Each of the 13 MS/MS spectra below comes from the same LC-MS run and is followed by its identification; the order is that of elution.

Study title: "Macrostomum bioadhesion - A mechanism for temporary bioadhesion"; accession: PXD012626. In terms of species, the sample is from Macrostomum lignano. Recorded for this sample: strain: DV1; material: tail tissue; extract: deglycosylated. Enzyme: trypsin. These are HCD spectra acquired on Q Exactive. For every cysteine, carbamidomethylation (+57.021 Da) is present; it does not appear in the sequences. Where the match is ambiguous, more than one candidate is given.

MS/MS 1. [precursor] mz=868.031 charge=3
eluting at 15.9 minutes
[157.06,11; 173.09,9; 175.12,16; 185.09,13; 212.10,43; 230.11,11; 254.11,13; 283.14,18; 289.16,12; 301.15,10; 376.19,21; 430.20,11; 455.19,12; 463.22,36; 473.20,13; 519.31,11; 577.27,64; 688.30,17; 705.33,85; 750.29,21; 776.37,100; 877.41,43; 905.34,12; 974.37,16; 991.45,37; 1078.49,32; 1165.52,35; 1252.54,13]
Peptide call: AGTAGDSEESSPSSSSSSNTAQNSSNR (confidence 99%)
Identified fragments: 173.09: TA internal; 175.12: y1; 185.09: SP internal; 212.10: b3-H2O; 230.11: b3; 283.14: b4-H2O; 289.16: y2; 301.15: b4; 376.19: y3; 430.20: y8-H2O(2+); 455.19: b6-H2O; 463.22: y4; 473.20: b6; 577.27: y5; 688.30: y6-NH3; 705.33: y6; 776.37: y7; 877.41: y8; 905.34: b10; 974.37: b11-H2O; 991.45: y9; 1078.49: y10; 1165.52: y11; 1252.54: y12

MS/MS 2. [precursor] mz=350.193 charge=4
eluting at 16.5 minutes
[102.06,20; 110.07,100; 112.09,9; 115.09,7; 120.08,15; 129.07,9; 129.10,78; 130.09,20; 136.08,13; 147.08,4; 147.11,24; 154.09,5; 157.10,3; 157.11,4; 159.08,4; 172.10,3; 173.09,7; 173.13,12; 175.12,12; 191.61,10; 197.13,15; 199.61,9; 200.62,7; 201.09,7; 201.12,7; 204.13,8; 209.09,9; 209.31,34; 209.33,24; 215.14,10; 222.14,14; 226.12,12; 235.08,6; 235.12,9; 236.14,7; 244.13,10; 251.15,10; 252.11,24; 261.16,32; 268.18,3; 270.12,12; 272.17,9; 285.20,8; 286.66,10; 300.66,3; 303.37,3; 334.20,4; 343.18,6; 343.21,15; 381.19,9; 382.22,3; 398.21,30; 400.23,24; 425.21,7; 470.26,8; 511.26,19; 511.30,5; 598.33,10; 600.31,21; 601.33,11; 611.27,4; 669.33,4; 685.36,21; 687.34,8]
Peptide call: RKDAELSSLHNK (confidence 99%)
Identified fragments: 102.06: immonium E; 110.07: immonium H; 112.09: immonium R-NH3; 129.10: y1-H2O; 130.09: y1-NH3; 147.11: y1; 173.09: AE-CO internal; 173.13: LS-CO internal; 191.61: b3-H2O(2+); 199.61: y3(2+); 200.62: b3(2+); 201.09: AE internal; 201.12: LS internal; 236.14: b4(2+); 244.13: y2-NH3; 251.15: LH internal; 252.11: HN internal; 261.16: y2; 268.18: b2-NH3; 285.20: b2; 300.66: b5(2+); 343.18: y6(2+); 381.19: y3-NH3; 382.22: b3-H2O; 398.21: y3; 400.23: b3; 425.21: SSLH internal; 511.30: y4; 598.33: y5; 600.31: b5; 685.36: y6

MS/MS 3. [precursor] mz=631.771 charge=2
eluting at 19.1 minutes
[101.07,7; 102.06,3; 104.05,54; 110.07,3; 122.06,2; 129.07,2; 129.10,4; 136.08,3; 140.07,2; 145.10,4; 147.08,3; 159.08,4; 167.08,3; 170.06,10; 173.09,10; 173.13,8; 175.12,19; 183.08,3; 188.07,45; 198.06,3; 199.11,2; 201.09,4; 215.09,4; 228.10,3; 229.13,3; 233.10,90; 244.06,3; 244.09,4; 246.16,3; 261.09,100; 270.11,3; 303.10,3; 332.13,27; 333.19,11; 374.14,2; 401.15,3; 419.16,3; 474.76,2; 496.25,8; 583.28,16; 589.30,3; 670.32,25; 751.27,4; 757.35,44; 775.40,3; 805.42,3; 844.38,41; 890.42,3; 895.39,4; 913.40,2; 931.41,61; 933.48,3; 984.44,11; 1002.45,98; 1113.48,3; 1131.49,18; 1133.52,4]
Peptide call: MEASSSSSYSAR (confidence 99%)
Identified fragments: 102.06: immonium E; 104.05: immonium M; 136.08: immonium Y; 159.08: AS internal; 173.09: EA-CO internal; 175.12: y1; 183.08: EA-H2O internal; 201.09: EA internal; 229.13: y2-NH3; 233.10: a2; 246.16: y2; 261.09: b2; 332.13: b3; 333.19: y3; 401.15: b4-H2O; 419.16: b4; 496.25: y4; 583.28: y5; 670.32: y6; 757.35: y7; 844.38: y8; 913.40: y9-H2O; 931.41: y9; 984.44: y10-H2O; 1002.45: y10; 1113.48: y11-H2O; 1131.49: y11

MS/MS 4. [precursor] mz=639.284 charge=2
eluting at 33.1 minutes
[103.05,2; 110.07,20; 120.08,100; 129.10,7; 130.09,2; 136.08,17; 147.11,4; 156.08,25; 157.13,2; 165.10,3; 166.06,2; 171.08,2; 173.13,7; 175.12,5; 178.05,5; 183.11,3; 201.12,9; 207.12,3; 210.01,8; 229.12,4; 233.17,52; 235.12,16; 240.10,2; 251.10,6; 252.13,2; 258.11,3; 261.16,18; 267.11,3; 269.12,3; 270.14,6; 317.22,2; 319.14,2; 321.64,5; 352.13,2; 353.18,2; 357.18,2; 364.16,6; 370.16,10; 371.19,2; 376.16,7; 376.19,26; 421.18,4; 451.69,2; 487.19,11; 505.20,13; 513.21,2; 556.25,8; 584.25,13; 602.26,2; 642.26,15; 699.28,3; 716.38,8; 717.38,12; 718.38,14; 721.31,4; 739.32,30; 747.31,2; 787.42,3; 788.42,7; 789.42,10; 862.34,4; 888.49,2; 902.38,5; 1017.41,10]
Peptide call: FLDYPHEGYH (confidence 99%)
Identified fragments: 110.07: immonium H; 120.08: immonium F; 136.08: immonium Y; 156.08: y1; 201.12: LD-CO internal; 207.12: PH-CO internal; 229.12: LD internal; 233.17: a2; 235.12: PH internal; 261.16: b2; 267.11: HE internal; 319.14: y2; 321.64: y5(2+); 364.16: PHE internal; 370.16: y6(2+); 376.16: y3; 376.19: b3; 421.18: PHEG internal; 451.69: y7(2+); 487.19: y4-H2O; 505.20: y4; 513.21: DYPH internal; 584.25: PHEGY internal; 642.26: y5; 721.31: y6-H2O; 739.32: y6; 902.38: y7; 1017.41: y8

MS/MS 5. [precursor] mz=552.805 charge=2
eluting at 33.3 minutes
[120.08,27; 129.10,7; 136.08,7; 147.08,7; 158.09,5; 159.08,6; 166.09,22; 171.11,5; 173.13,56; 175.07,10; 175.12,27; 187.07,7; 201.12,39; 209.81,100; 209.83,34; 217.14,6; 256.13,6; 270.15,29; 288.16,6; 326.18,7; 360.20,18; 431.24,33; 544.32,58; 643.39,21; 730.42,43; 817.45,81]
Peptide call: SSISSVIAANR (confidence 99%)
Identified fragments: 147.08: a2; 158.09: y1-NH3; 173.13: SI-CO internal; 175.07: b2; 175.12: y1; 201.12: SI internal; 270.15: b3-H2O; 288.16: b3; 360.20: y3; 431.24: y4; 544.32: y5; 643.39: y6; 730.42: y7; 817.45: y8

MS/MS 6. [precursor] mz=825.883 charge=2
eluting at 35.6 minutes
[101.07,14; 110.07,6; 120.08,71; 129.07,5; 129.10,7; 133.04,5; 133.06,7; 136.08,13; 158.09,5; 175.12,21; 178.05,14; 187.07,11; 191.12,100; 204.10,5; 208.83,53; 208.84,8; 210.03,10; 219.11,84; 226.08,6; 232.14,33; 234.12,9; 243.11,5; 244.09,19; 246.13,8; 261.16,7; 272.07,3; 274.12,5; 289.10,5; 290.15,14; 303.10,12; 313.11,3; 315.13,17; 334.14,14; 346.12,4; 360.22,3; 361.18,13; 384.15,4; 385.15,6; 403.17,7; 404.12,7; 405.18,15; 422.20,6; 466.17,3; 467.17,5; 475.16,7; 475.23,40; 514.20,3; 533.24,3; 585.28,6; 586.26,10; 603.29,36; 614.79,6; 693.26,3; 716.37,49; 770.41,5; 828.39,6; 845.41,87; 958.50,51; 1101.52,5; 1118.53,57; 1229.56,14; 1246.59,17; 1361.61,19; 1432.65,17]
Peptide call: AFADQCIELQNEGR (confidence 99%)
Identified fragments: 101.07: immonium Q; 120.08: immonium F; 133.04: immonium C(cam); 158.09: y1-NH3; 175.12: y1; 187.07: AD internal; 191.12: a2; 219.11: b2; 232.14: y2; 243.11: QN internal; 244.09: DQ internal; 246.13: CI-CO internal; 274.12: CI internal; 289.10: QC internal; 290.15: b3; 315.13: ADQ internal; 334.14: FAD internal; 361.18: y3; 385.15: CIE-H2O internal; 403.17: CIE internal; 404.12: DQC internal; 405.18: b4; 475.16: ADQC internal; 475.23: y4; 533.24: b5; 585.28: y5-H2O; 586.26: y5-NH3; 603.29: y5; 614.79: y10-H2O(2+); 693.26: b6; 716.37: y6; 828.39: y7-NH3; 845.41: y7; 958.50: y8; 1118.53: y9; 1229.56: y10-NH3; 1246.59: y10; 1361.61: y11; 1432.65: y12

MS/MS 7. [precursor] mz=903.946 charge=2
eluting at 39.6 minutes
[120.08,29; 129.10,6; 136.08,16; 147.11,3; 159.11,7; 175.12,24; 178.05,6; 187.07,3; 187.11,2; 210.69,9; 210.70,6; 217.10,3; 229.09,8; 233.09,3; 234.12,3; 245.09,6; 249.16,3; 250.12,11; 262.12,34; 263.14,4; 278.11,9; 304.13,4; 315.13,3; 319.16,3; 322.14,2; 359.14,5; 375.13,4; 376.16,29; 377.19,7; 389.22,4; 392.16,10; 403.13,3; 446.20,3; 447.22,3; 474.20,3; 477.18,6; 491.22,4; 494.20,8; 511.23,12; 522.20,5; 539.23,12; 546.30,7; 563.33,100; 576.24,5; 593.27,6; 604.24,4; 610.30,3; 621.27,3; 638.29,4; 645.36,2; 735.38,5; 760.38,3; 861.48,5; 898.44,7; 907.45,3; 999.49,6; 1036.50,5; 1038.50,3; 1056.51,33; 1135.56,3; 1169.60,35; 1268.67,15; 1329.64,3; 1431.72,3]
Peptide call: FNNYVLGTYGDPYKR (confidence 99%)
Identified fragments: 120.08: immonium F; 136.08: immonium Y; 175.12: y1; 229.09: NN internal; 234.12: a2; 245.09: b2-NH3; 250.12: NY-CO internal; 262.12: b2; 263.14: YV internal; 278.11: NY internal; 304.13: GTY-H2O internal; 322.14: GTY internal; 359.14: b3-NH3; 376.16: b3; 377.19: NYV internal; 389.22: PYK internal; 392.16: NNY internal; 491.22: NNYV internal; 511.23: a4; 522.20: b4-NH3; 539.23: b4; 546.30: y4-NH3; 563.33: y4; 610.30: a5; 621.27: b5-NH3; 638.29: b5; 735.38: y6; 898.44: y7; 999.49: y8; 1038.50: y9-H2O; 1056.51: y9; 1169.60: y10; 1268.67: y11; 1431.72: y12

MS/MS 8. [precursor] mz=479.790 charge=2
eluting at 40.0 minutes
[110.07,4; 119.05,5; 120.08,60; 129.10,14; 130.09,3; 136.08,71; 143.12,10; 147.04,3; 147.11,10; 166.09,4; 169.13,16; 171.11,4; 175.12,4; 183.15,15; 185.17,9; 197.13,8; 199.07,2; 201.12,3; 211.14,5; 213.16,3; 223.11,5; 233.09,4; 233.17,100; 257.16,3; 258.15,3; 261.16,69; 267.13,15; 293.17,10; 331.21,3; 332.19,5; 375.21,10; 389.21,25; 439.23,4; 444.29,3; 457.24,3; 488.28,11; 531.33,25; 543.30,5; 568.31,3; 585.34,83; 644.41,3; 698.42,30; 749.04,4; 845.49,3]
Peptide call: LFLPVGGQK (confidence 99%)
Identified fragments: 120.08: immonium F; 129.10: y1-H2O; 130.09: y1-NH3; 147.11: y1; 169.13: PV-CO internal; 183.15: LP-CO internal; 197.13: PV internal; 211.14: LP internal; 233.17: a2; 257.16: y2-H2O; 258.15: y2-NH3; 261.16: b2; 293.17: y6(2+); 332.19: y3; 389.21: y4; 439.23: PVGGQ internal; 488.28: y5; 568.31: y6-NH3; 585.34: y6; 698.42: y7; 845.49: y8

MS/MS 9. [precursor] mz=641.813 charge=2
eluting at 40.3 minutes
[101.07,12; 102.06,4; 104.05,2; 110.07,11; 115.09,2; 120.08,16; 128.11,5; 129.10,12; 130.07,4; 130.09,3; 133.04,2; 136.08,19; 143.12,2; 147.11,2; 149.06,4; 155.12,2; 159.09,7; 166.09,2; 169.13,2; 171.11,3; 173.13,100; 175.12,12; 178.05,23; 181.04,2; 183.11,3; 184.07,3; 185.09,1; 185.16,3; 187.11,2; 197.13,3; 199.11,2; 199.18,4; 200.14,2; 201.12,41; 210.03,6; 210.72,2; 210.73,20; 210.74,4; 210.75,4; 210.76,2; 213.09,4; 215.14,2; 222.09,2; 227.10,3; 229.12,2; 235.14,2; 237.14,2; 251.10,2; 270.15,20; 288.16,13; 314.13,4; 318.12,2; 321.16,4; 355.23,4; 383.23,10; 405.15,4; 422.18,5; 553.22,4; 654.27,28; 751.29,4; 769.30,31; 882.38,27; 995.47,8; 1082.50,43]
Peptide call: TVSLIDTMSCR (confidence 99%)
Identified fragments: 104.05: immonium M; 133.04: immonium C(cam); 173.13: a2; 175.12: y1; 183.11: b2-H2O; 187.11: VS internal; 201.12: b2; 229.12: ID internal; 270.15: b3-H2O; 288.16: b3; 318.12: y2-NH3; 383.23: b4-H2O; 405.15: y3-NH3; 422.18: y3; 553.22: y4; 654.27: y5; 751.29: y6-H2O; 769.30: y6; 882.38: y7; 995.47: y8; 1082.50: y9

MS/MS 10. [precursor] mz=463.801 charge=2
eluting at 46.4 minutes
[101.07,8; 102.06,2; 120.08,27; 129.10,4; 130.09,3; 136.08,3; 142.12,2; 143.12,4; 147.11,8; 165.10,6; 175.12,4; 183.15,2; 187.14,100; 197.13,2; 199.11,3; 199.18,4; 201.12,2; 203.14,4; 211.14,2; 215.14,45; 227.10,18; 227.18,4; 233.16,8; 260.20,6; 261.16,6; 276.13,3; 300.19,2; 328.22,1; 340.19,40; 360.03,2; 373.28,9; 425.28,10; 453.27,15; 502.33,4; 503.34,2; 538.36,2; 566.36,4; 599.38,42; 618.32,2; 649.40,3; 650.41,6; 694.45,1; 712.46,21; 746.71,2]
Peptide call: TLIPELIK (confidence 99%)
Identified fragments: 102.06: immonium E; 129.10: y1-H2O; 130.09: y1-NH3; 147.11: y1; 183.15: IP-CO internal; 187.14: a2; 197.13: b2-H2O; 199.11: PE-CO internal; 199.18: LI-CO internal; 211.14: IP internal; 215.14: b2; 227.10: PE internal; 227.18: LI internal; 260.20: y2; 300.19: y5(2+); 328.22: b3; 340.19: IPE internal; 373.28: y3; 425.28: b4; 453.27: LIPE internal; 502.33: y4; 599.38: y5; 694.45: y6-H2O; 712.46: y6

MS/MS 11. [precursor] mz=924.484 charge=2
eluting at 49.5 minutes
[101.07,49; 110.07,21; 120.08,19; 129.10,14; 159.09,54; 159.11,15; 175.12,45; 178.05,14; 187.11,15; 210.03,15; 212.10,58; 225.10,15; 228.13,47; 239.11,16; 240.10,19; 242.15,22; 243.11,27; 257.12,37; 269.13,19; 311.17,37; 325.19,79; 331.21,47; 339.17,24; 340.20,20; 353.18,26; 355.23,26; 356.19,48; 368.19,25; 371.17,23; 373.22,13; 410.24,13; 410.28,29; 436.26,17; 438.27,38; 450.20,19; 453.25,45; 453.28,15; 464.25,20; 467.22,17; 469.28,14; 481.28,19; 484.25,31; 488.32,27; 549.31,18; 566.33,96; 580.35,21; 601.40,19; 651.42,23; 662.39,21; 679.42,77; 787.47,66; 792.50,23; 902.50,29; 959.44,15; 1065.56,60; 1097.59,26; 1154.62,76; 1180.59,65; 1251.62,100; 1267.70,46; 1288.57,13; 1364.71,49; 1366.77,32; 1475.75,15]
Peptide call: LNQQLADYDGEISLLR (confidence 99%)
Identified fragments: 101.07: immonium Q; 175.12: y1; 228.13: b2; 339.17: b3-NH3; 356.19: b3; 371.17: NQQ internal; 467.22: b4-NH3; 484.25: b4; 488.32: y4; 601.40: y5; 787.47: y7; 902.50: y8; 1065.56: y9; 1180.59: y10; 1251.62: y11; 1364.71: y12; 1475.75: y13-NH3

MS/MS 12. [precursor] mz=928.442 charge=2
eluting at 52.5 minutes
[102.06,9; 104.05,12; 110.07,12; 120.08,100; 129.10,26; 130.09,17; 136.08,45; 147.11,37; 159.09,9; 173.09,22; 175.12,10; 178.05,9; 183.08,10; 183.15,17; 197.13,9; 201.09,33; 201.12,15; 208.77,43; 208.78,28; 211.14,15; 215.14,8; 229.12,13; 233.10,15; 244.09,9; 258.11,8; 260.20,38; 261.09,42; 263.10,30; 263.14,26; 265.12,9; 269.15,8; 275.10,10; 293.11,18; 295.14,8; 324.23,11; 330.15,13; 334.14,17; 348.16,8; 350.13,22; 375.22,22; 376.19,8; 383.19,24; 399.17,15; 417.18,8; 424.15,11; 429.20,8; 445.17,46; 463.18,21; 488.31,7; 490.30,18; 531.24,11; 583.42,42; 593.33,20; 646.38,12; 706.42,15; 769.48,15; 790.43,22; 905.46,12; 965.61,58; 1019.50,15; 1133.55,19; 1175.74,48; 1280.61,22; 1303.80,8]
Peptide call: EAFDLFNNDGSGTIDIK (confidence 99%)
Identified fragments: 102.06: a1; 120.08: immonium F; 129.10: y1-H2O; 130.09: y1-NH3; 147.11: y1; 173.09: a2; 183.08: b2-H2O; 201.09: b2; 260.20: y2; 330.15: b3-H2O; 334.14: AFD internal; 348.16: b3; 375.22: y3; 376.19: FDL internal; 445.17: b4-H2O; 463.18: b4; 488.31: y4; 646.38: y6; 790.43: y8; 905.46: y9; 1019.50: y10; 1133.55: y11; 1280.61: y12

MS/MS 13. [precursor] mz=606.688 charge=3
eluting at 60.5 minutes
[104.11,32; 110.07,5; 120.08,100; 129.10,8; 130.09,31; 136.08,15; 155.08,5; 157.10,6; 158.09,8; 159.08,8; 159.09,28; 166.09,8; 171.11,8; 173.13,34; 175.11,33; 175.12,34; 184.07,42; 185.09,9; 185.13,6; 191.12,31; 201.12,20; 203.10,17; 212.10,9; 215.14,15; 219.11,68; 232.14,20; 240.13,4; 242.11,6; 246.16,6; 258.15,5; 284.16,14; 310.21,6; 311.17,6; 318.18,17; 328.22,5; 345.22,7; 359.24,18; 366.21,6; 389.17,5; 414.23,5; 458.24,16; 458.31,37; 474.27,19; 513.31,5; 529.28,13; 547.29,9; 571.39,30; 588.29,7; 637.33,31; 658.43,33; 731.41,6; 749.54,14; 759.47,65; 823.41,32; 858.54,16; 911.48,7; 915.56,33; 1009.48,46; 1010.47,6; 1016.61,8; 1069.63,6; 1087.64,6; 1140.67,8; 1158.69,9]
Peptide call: FAVASAIAATGVTSLVLAR (confidence 99%)
Identified fragments: 120.08: immonium F; 129.10: GV-CO internal; 157.10: GV internal; 158.09: y1-NH3; 159.08: AS internal; 171.11: AV internal; 173.13: VT-CO internal; 175.12: y1; 185.13: AI internal; 191.12: a2; 201.12: VT internal; 219.11: b2; 240.13: VAS-H2O internal; 246.16: y2; 258.15: VAS internal; 318.18: b3; 359.24: y3; 458.24: b5-H2O; 458.31: y4; 529.28: b6-H2O; 547.29: b6; 571.39: y5; 658.43: y6; 731.41: b8; 759.47: y7; 858.54: y8; 915.56: y9; 1016.61: y10; 1069.63: y11-H2O; 1087.64: y11; 1140.67: y12-H2O; 1158.69: y12